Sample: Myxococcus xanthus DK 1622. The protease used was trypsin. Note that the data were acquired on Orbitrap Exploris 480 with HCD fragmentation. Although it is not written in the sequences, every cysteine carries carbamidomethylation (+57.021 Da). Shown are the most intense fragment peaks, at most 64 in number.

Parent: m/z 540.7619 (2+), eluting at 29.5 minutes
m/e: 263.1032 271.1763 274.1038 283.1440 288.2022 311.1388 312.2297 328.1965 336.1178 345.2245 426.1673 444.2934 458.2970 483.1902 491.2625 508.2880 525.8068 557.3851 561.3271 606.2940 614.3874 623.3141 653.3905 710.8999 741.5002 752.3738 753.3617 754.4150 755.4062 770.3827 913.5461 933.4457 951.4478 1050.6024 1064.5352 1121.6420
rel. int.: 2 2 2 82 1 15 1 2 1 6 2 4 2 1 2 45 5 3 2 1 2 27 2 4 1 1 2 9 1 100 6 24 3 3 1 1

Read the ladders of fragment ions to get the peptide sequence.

The precursor at m/z 540.7619 with charge 2+ has a neutral mass of 1079.509 Da.

The y series is read from the C-terminus and starts from water plus a proton (19.018):
y2 288.2022: +269.1844 = possibly L/I + R (order not shown)
y3 345.2245: +57.0223 = G
y4 508.2880: +163.0635 = Y
y5 623.3141: +115.0261 = D
y6 770.3827: +147.0686 = F
y7 933.4457: +163.0630 = Y
MH+ exceeds the last y ion by 147.07, corresponding to F

Result: FYFDYG[gap 269.1844], incomplete where a mass is shown.

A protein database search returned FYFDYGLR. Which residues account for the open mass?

Gap 269.1844 -> LR (269.185)
Total: 1079.508 Da calculated, 1079.509 Da from the precursor.

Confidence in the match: almost certain, 99%
Peak assignments: {"int(FD)": 263.1032, "y2-NH3": 271.1763, "a2": 283.1440, "y2": 288.2022, "b2": 311.1388, "y3-NH3": 328.1965, "int(DYG)": 336.1178, "y3": 345.2245, "int(YFD)": 426.1673, "int(FDYG)": 483.1902, "y4-NH3": 491.2625, "y4": 508.2880, "y5-NH3": 606.2940, "y5": 623.3141, "y6-H2O": 752.3738, "y6-NH3": 753.3617, "y6": 770.3827, "y7": 933.4457}
Further peaks fit a co-eluting peptide: LSDALAHGDAILGVIR, charge 3, m/z 540.97; its peaks: y4 444.2934, y7 741.5002, y9 913.5461, b10 951.4478, y10 1050.6024, b11 1064.5352, y11 1121.6420